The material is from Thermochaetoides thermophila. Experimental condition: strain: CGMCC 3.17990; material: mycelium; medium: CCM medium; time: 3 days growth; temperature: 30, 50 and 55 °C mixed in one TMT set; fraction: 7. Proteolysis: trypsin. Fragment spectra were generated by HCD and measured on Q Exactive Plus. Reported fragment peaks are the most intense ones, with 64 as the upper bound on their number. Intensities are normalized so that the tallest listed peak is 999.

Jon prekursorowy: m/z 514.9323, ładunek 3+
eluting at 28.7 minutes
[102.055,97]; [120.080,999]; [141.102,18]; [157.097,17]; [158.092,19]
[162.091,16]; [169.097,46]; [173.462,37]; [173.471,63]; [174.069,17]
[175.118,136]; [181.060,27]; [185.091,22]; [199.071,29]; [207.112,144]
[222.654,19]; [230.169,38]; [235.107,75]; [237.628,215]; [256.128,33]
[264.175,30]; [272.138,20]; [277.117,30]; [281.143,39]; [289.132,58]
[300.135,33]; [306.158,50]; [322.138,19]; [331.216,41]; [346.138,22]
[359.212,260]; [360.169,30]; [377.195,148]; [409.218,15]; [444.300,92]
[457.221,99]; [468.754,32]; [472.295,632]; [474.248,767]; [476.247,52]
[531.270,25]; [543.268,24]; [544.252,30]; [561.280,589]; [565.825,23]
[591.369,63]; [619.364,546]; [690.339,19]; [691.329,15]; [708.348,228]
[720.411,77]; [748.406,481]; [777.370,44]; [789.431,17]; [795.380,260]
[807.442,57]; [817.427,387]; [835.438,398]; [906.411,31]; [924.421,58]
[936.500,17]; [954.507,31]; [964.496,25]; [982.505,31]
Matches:
- (tmt)-EIFESFSPAMR (99%)
Elemental formula: C67[13C]4H108N15[15N]O20S; Share of listed intensity explained: 94%; Cleavages seen: 10 of 10; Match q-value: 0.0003; Source protein: Hsp90 chaperone protein kinase-targeting subunit (CTHT_0026190, G0S6B8); Residues: 408-418; Protein's organism: Chaetomium thermophilum; Precursor neutral mass: 1541.775 Da; Order taken from the database: none
Fragment ions: imm(F) 120.080; y4 474.248; b2 472.295; y5 561.280; b3 619.364; b4 748.406; b5 835.438; b5-H2O 817.427; b1 359.212; y7 795.380; y6 708.348; y4^2 237.628; y3 377.195; int(SF-CO) 207.112; y1 175.118; y4-NH3 457.221; imm(E) 102.055; a2 444.300; a4 720.411; int(SF) 235.107; a3 591.369; y8 924.421; y2-NH3 289.132; a5 807.442; y2 306.158; int(PA) 169.097; y7-H2O 777.370; a1 331.216; y5^2 281.143; intact tag 230.169; int(SPA) 256.128; int(PAM) 300.135; y8-H2O 906.411; a6 954.507; b6 982.505; y3-NH3 360.169; int(FE) 277.117; y5-NH3 544.252; b6-H2O 964.496; y5-H2O 543.268; int(SP) 185.091; y5-H2O^2 272.138; y6-H2O 690.339; y1-NH3 158.092; int(SFS) 322.138; int(PA-CO) 141.102; int(SP-CO) 157.097